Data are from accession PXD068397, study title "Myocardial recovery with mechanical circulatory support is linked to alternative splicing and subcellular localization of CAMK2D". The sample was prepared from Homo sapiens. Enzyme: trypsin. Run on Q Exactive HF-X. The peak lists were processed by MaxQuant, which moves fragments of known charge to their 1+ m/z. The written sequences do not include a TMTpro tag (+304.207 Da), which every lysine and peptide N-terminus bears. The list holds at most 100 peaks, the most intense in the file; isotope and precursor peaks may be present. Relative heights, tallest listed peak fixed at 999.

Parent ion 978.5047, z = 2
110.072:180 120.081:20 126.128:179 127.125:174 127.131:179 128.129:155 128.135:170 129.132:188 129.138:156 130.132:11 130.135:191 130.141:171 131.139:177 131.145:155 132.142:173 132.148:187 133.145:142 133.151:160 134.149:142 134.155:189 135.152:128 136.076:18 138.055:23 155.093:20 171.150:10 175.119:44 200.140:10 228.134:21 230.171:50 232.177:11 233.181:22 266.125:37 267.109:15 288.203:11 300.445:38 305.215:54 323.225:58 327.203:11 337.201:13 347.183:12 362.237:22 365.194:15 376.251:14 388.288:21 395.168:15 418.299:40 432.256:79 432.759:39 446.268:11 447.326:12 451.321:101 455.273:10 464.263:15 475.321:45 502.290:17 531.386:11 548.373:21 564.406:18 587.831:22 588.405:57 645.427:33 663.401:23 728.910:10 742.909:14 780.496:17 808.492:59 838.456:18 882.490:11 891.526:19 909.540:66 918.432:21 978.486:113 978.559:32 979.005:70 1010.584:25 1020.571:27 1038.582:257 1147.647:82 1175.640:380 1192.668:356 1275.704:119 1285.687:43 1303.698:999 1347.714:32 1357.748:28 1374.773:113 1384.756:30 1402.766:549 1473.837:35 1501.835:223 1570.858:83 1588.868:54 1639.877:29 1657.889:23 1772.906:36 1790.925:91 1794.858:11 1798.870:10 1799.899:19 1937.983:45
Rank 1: GILGYTEHQVVSSDF 99%
Mods: only the fixed ones; Formula: C82[13C]7H135N19[15N]2O28; Monoisotopic mass: 1954.9961 Da; Matched intensity: 82%; Cleavages seen: 14 of 14; Species: Homo sapiens; Cleavage: one end was not made by the enzyme; Residues whose order the peaks leave open: none
Fragment annotation: b(9) 1303.698 | b(10) 1402.766 | b(8) 1175.640 | b(7) 1038.582 | b(11) 1501.835 | tag reporter 130.135 | tag reporter 134.155 | tag reporter 129.132 | tag reporter 132.148 | imm H 110.072 | tag reporter 127.131 | tag reporter 126.128 | tag reporter 131.139 | tag reporter 127.125 | tag reporter 132.142 | tag reporter 130.141 | tag reporter 128.135 | tag reporter 133.151 | tag reporter 129.138 | tag reporter 128.129 | tag reporter 131.145 | tag reporter 134.149 | tag reporter 133.145 | tag reporter 135.152 | a(9) 1275.704 | a(10) 1374.773 | b(14) 1790.925 | b(12)-H2O 1570.858 | a(8) 1147.647 | b(6) 909.540 | b(5) 808.492 | b(3) 588.405 | tag ion 305.215 | b(12) 1588.868 | b(2) 475.321 | b(9)-H2O 1285.687 | int(HQ) 266.125 | b(14)-H2O 1772.906 | a(11) 1473.837 | b(4) 645.427 | b(10)-H2O 1384.756 | b(7)-H2O 1020.571 | a(7) 1010.584 | b(13)-H2O 1657.889 | b(1) 362.237 | int(QV) 228.134 | y(8) 918.432 | imm F 120.081 | b(6)-H2O 891.526 | imm Y 136.076 | b(13)^2+ 838.456 | a(5) 780.496 | int(HQV) 365.194 | int(HQVV) 464.263 | int(EHQ) 395.168 | int(EH) 267.109 | b(11)-NH3^2+ 742.909 | a(2) 447.326 | int(QVV) 327.203 | tag reporter 130.132 | int(QV-CO) 200.140